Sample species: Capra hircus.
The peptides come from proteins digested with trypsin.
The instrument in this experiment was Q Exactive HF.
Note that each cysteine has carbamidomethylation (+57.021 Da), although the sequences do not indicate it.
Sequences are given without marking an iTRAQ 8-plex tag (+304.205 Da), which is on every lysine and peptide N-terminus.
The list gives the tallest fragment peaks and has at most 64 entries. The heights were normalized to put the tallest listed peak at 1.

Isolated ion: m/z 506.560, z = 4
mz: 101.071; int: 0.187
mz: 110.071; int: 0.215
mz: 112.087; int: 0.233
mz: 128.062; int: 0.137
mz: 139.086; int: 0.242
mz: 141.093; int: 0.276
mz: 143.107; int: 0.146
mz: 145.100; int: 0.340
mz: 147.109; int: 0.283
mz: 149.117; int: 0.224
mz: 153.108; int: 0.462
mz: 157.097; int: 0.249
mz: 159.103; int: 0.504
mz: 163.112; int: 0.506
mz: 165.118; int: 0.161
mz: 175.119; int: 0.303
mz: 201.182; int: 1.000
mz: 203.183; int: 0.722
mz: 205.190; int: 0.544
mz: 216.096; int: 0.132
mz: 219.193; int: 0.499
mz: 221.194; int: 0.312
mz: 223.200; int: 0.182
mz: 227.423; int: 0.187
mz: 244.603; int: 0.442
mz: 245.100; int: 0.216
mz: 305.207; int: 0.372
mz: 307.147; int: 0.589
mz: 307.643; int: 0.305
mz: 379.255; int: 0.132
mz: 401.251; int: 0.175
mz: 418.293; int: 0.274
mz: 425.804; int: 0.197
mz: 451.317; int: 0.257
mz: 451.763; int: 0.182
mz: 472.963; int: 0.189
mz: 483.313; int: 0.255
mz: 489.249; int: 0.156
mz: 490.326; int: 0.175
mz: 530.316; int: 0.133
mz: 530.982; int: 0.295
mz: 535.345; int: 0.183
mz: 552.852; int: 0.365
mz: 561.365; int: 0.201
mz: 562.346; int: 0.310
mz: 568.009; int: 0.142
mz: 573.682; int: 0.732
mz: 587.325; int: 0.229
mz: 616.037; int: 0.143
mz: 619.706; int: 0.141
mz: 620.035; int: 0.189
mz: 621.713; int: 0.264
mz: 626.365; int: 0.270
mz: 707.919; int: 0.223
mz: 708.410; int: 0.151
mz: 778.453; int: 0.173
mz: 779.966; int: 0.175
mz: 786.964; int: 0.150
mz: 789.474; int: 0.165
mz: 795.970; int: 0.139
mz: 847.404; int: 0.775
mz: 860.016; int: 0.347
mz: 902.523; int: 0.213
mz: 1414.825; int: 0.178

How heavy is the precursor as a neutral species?
Multiplying (m/z − 1.00728) by 4 gives a neutral mass of 2022.211 Da.

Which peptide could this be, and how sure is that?
LKDRPPEQK
Conf.: 90%

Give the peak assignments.
immonium Q 101.07
immonium R-NH3 112.09
b1 418.29
b2++ 425.80
y1 451.32
y5++ 451.76
b3++ 483.31
b4-NH3++ 552.85
b4++ 561.37
y2-NH3 562.35
y7++ 587.33
y3 708.41
b8-NH3++ 778.45
b8++ 786.96
y5 902.52